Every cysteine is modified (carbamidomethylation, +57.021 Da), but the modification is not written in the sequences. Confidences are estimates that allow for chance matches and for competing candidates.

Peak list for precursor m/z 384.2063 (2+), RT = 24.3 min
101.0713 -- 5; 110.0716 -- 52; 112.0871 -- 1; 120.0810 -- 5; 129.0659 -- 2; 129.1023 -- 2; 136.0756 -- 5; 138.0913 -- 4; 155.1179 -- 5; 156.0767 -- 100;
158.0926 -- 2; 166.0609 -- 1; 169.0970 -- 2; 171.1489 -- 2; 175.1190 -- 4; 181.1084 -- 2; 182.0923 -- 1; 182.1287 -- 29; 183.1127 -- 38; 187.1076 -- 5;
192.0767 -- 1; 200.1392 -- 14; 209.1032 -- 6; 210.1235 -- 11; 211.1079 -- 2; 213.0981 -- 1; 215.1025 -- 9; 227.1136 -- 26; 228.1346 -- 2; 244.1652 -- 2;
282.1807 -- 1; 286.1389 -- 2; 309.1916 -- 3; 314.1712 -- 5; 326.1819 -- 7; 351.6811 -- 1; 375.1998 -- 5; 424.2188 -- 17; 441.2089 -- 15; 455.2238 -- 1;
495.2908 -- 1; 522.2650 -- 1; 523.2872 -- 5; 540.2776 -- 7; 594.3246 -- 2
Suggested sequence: QVVDVAH
Conf.: 99%
Molecular formula: C33H54N10O11
Theoretical neutral mass: 766.3974 Da
Bonds covered: 5 of 6
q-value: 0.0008
Protein match: Fructose-1,6-bisphosphate aldolase (cbbA, Q8VW88)
Location: 127-133
Neutral mass: 766.398 Da
Stretches of unproven order: Q1-V2
Labelled peaks:
m/z 156.0767: y1 +H
m/z 227.1136: y2 +A
m/z 326.1819: y3 +V
m/z 441.2089: y4 +D
m/z 540.2776: y5 +V
m/z 228.1346: b2 +QV
m/z 209.1032: y2-H2O
m/z 522.2650: y5-H2O
m/z 210.1235: b2-H2O
m/z 211.1079: b2-NH3
m/z 309.1916: b3-H2O
m/z 424.2188: b4-H2O
m/z 523.2872: b5-H2O
m/z 594.3246: b6-H2O
m/z 101.0713: a1
m/z 200.1392: a2
m/z 375.1998: precursor-H2O^2
m/z 187.1076: int. VD-CO
m/z 215.1025: int. VD
m/z 286.1389: int. DVA
m/z 314.1712: int. VVD
m/z 110.0716: imm(H)

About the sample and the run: Organism(s): Synechococcus elongatus PCC 7942 = FACHB-805. Proteins were cut into peptides with trypsin. The instrument used was Q Exactive.